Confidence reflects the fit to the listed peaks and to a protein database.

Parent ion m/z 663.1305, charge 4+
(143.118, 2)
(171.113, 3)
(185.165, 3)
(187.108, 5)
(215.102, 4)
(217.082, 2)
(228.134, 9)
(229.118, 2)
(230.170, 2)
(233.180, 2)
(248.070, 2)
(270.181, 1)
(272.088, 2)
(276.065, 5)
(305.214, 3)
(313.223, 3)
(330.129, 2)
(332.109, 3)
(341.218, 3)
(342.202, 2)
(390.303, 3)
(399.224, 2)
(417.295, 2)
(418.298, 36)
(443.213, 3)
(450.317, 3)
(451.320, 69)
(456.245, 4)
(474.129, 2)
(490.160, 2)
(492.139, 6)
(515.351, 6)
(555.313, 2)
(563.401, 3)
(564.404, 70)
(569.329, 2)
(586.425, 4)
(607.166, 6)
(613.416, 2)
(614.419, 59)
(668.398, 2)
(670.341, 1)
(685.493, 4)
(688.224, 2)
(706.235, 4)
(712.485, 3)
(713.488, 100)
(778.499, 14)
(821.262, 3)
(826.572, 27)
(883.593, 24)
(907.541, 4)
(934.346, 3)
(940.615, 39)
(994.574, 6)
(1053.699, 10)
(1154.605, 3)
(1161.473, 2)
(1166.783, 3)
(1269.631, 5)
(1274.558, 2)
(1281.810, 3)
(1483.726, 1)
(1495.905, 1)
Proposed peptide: (tmtpro)-LPVVIGGLLDVDC(cam)SEDVIK(tmtpro) (secure)
Modified residues: a TMTpro tag on the N-terminus, carbamidomethylation on C13 and a TMTpro tag on K19
Precursor mass error: -1.0 ppm
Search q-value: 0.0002
Species: Rattus norvegicus
Observed mass: 2648.493 Da
Peaks accounted for: internal IG-CO 143.12, internal IG 171.11, internal DV-CO 187.11, internal DV 215.10, internal SE 217.08, internal IGG 228.13, internal LD 229.12, internal C(cam)S 248.07, internal VIG 270.18, internal DC(cam) 276.07, intact tag 305.21, internal DVD 330.13, internal SED 332.11, internal IGGL 341.22, internal LLD 342.20, a1 390.30, internal GLLD 399.22, b1 418.30, internal LDVD 443.21, y1 451.32, internal DVDC(cam) 490.16, internal DC(cam)SE 492.14, b2 515.35, y2 564.40, a3 586.43, b3 614.42, a4 685.49, b4 713.49, y4 778.50, b5 826.57, b6 883.59, y5 907.54, b7 940.62, y6 994.57, b8 1053.70, y7 1154.61, b9 1166.78, y8 1269.63, b10 1281.81, y10 1483.73, b12 1495.91

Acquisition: Organism: Rattus norvegicus. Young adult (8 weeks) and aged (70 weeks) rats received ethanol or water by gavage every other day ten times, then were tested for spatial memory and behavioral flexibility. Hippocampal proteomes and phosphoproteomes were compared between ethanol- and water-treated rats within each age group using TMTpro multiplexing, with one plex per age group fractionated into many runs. Conditions of this sample: material: hippocampus; time: aged (70 weeks old at start); tmt mix: ethanol gavage and water gavage rats; fraction: 10. The peptides result from digestion with trypsin. Analysis was carried out on Q Exactive HF.